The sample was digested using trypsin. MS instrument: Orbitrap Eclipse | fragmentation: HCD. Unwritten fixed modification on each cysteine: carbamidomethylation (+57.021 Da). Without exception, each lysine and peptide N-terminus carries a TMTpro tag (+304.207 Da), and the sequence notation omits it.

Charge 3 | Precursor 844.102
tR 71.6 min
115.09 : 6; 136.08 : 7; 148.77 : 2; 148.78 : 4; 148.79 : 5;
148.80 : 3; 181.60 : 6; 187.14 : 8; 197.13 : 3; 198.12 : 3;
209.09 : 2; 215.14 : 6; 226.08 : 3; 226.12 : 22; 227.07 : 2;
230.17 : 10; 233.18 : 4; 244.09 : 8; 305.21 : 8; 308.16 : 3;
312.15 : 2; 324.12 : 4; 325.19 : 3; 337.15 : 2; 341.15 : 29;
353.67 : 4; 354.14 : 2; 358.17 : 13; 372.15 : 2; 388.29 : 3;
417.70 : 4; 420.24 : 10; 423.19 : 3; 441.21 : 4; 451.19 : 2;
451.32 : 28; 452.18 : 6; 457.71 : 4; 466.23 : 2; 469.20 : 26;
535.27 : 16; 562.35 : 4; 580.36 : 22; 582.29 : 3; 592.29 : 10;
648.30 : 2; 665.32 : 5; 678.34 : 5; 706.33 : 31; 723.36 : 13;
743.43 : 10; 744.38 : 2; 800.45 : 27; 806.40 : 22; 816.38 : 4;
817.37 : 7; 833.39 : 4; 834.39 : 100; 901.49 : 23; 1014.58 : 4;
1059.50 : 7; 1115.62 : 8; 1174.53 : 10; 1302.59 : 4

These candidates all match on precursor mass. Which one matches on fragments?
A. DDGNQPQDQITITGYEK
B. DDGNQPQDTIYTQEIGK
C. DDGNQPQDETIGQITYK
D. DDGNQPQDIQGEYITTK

Choice A, DDGNQPQDQITITGYEK.

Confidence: confident, 99%
Assignments: 834.39 is b5+, 706.33 is b4+, 341.15 is int. PQD, 451.32 is y1+, 800.45 is y4+, 469.20 is int. QPQD, 901.49 is y5+, 806.40 is a5+, 580.36 is y2+, 226.12 is int. QP, 535.27 is b2+, 1174.53 is b8+, 420.24 is b1+, 743.43 is y3+, 592.29 is b3+, 244.09 is int. QD, 305.21 is cleaved tag, 1115.62 is y7+, 187.14 is int. IT-CO, 1059.50 is b7+, 817.37 is b5-NH3+, 136.08 is imm Y, 215.14 is int. IT, 678.34 is a4+, 1014.58 is y6+, 1302.59 is b9+, 562.35 is y2-H2O+, 816.38 is b5-H2O+, 582.29 is int. PQDQI, 198.12 is int. QP-CO, 197.13 is int. IT-H2O, 372.15 is int. QDQ